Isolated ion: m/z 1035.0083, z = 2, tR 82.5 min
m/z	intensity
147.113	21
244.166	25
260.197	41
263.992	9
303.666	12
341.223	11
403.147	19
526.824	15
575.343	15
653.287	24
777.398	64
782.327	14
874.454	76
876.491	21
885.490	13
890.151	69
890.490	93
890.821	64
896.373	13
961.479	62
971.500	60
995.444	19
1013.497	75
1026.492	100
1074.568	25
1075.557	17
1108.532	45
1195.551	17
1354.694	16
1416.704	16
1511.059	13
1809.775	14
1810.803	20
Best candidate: [+43.0058]-TEEIHENVISPSDLSDIK (confidence 99%)
Error: +2.9 ppm | Matched intensity: 51% | Stretches of unproven order: T1-E3, I4-H5, S12-D13, L14-D16
Fragment annotation:
1026.492 → prec-NH3++
874.454 → y8
777.398 → y7
961.479 → y9
1108.532 → b9
260.197 → y2
1074.568 → y10
653.287 → b5
147.113 → y1
995.444 → b8
403.147 → b3
1195.551 → b10
1416.704 → y13
575.343 → y5
782.327 → b6
896.373 → b7

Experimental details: Organism: Homo sapiens. Conditions of this sample: strain: U2OS; treatment: hydroxyurea; time: 24 h; extract: His10-SUMO-2 conjugate purification (denaturing). Protease: trypsin. Ions fragmented via HCD.